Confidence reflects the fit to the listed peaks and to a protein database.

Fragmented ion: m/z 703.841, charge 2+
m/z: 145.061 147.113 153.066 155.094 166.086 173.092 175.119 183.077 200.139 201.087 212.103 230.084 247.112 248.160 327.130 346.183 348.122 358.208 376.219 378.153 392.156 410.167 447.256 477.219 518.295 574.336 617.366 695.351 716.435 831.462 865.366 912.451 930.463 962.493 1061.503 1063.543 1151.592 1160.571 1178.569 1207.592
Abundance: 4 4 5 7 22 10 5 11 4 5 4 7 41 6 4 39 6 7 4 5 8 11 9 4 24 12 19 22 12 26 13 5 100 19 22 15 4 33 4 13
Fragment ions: 175.119 y1 +R, 574.336 y5, 930.463 y9, 1061.503 y10 +M, 1160.571 y11 +V, 247.112 b2 +VM[Oxidation], 346.183 b3 +V, 477.219 b4 +M, 912.451 y9-18, 145.061 internal-SG, 378.153 internal-M[Oxidation]VM
Proposed sequence: VM[Oxidation]VMPSGDQGTIR
How sure: 0.90
Modifications: oxidation on M2
Formula: C57H99N17O20S2
Share of listed intensity explained: 47%
Bonds covered: 5 of 12
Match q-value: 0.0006
Observed mass: 1405.667 Da
Stretches of unproven order: V1-M2, P5-D8, Q9-I12
Probable co-eluting peptide: EAGSTMDVVAAQTK, charge 2, m/z 704.34; its peaks: 147.113 y1, 201.087 b2, 248.160 y2, 376.219 y3, 447.256 y4, 518.295 y5, 617.366 y6, 831.462 y8, 962.493 y9, 1063.543 y10, 1207.592 y12

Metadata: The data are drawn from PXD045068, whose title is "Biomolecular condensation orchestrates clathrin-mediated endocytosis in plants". The sample was sourced from Arabidopsis thaliana. Proteolysis: trypsin. Source instrument: Q Exactive.